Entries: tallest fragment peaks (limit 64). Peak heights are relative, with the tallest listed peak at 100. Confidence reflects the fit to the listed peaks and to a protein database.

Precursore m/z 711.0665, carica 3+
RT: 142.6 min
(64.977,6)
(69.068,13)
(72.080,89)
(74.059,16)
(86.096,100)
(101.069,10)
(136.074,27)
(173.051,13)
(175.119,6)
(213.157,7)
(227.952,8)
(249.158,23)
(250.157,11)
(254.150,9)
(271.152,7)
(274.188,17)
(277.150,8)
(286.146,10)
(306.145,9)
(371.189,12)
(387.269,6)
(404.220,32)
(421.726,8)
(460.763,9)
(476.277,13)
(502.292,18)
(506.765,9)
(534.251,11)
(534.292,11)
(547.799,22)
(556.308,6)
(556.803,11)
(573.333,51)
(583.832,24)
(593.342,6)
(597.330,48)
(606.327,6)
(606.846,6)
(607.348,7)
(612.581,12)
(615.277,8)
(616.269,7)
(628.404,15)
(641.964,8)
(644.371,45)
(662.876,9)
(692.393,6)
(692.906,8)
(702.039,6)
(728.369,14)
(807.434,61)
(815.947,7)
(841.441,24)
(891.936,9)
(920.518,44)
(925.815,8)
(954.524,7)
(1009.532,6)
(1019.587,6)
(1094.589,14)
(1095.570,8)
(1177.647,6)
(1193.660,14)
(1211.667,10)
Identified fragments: 175.119 = y1; 274.188 = y2; 387.269 = y3; 502.292 = y4; 573.333 = y5; 644.371 = y6; 807.434 = y7; 404.220 = y7++; 920.518 = y8; 460.763 = y8++; 1019.587 = y9; 1177.647 = y11; 597.330 = b6; 728.369 = b7; 841.441 = b8; 954.524 = b9; 1211.667 = b12; 556.308 = y5-NH3; 250.157 = b3-H2O; 1094.589 = b11-H2O; 1193.660 = b12-H2O; 213.157 = internal VI; 306.145 = internal YAA; 371.189 = internal AADL; 615.277 = internal PGDTLM; 72.080 = imm V; 74.059 = imm T; 86.096 = imm L/I; 136.074 = imm Y
Sequence: LPGDTLMILGTVIYAADLVR, 0.99
Mods: none
Chemical formula: C97H163N23O28S
Calculated mass: 2130.1759 Da
Precursor mass error: +0.8 ppm
Bonds covered: 13 of 19
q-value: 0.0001
From protein: Cytochrome B (norB, I3R6L7)
Taxon: Haloferax mediterranei
Measured neutral mass: 2130.178 Da

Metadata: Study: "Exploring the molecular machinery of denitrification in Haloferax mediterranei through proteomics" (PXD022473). Source organism: Haloferax mediterranei ATCC 33500. Recorded for this sample: strain: R-4 (ATCC 33500); material: membrane fraction (detergent micelles); genotype: wild type; treatment: anaerobic with 50 mM nitrate (denitrifying); time: 6 days anaerobic incubation; medium: 20% salt water with 0.5% yeast extract; extract: Triton X-100 solubilised membrane proteins; method: reversed-phase peptide LC, positive ESI QTOF, Auto MS/MS. The peptides come from proteins digested with trypsin. Frag. method: CID.